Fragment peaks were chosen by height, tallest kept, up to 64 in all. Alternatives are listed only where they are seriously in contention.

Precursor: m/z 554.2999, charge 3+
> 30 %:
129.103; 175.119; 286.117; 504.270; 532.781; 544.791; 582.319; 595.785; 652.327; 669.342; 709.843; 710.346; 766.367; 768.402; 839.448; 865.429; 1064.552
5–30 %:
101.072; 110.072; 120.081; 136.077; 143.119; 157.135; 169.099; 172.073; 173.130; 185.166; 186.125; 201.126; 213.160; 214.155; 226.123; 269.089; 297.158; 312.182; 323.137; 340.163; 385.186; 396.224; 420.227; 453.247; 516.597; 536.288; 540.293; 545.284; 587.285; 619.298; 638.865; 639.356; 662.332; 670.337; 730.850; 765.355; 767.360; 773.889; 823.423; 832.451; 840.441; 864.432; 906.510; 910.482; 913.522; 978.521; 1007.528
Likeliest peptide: GNNVLVGPAAVEHLDR
Probability correct: 99%
Modifications: none | Elemental formula: C71H117N23O23 | Error: +5.2 ppm | Share of listed intensity explained: 40% | Cleavages seen: 12 of 15 | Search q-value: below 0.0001 | Source protein: Uncharacterized protein (DEACI_0292, A0A8S0XAB8) | Position in protein: 134-149 | Observed mass: 1659.878 Da | Order not fixed by the main ion series: G1-N2, H13-D15
Matched peaks: {"immonium H": 110.072, "b2": 172.073, "y1": 175.119, "b3-NH3": 269.089, "b3": 286.117, "internal-GPAA": 297.158, "b4": 385.186, "y7²⁺": 420.227, "y9²⁺": 504.270, "y10²⁺": 532.781, "y4": 540.293, "y11²⁺": 582.319, "y12²⁺": 638.865, "y5": 669.342, "y6": 768.402, "y7": 839.448, "y8": 910.482, "y9": 1007.528, "y10": 1064.552}

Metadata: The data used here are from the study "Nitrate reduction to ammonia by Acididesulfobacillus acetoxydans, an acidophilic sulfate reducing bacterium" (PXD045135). Species of origin: Acididesulfobacillus acetoxydans. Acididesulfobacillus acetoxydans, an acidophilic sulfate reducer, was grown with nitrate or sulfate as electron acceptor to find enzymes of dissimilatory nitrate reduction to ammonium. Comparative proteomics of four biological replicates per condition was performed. Sample details: strain: DSM 29876; material: cells; medium: anoxic basal medium with glycerol and yeast extract; time: mid-exponential phase; treatment: nitrate as electron acceptor (20 mM nitrate). Peptides were generated by digestion with trypsin. Note that the data were acquired on Orbitrap Exploris 480 with HCD fragmentation.